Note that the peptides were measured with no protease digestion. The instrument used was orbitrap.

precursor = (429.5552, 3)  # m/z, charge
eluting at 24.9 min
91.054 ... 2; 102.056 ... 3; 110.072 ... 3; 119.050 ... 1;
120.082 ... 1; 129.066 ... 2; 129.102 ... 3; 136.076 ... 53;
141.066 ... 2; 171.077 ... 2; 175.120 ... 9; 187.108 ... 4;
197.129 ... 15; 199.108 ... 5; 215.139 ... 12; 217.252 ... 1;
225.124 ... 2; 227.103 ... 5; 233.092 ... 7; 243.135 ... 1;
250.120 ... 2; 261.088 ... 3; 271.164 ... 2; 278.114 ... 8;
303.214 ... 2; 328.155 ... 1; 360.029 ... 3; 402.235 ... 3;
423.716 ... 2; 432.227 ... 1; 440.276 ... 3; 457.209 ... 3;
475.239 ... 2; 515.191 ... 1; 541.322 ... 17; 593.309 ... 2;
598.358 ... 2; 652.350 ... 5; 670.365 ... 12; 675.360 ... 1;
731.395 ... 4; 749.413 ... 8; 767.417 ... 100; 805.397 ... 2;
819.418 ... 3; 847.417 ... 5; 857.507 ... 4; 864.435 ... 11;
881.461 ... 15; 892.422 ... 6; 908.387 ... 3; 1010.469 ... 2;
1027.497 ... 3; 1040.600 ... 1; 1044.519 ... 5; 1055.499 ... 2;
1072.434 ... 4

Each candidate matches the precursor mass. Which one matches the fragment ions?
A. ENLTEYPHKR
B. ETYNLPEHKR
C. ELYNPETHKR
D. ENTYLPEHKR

Candidate C, ELYNPETHKR. Matched b and y fragment ions: 3 for A, 3 for B, 10 for C and 3 for D.

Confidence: 99%
Fragment matches:
a1: 102.056
immonium H: 110.072
immonium Y: 136.076
y1: 175.120
internal PE-CO: 199.108
a2: 215.139
b2-H2O: 225.124
internal PE: 227.103
b2: 243.135
internal YN-CO: 250.120
y4(2+): 271.164
internal YN: 278.114
y2: 303.214
y7-H2O(2+): 432.227
y3: 440.276
y4: 541.322
internal PETHK: 593.309
y5-H2O: 652.350
y5: 670.365
y6-H2O: 749.413
y6: 767.417
y7-NH3: 864.435
y7: 881.461
y8-NH3: 1027.497
y8: 1044.519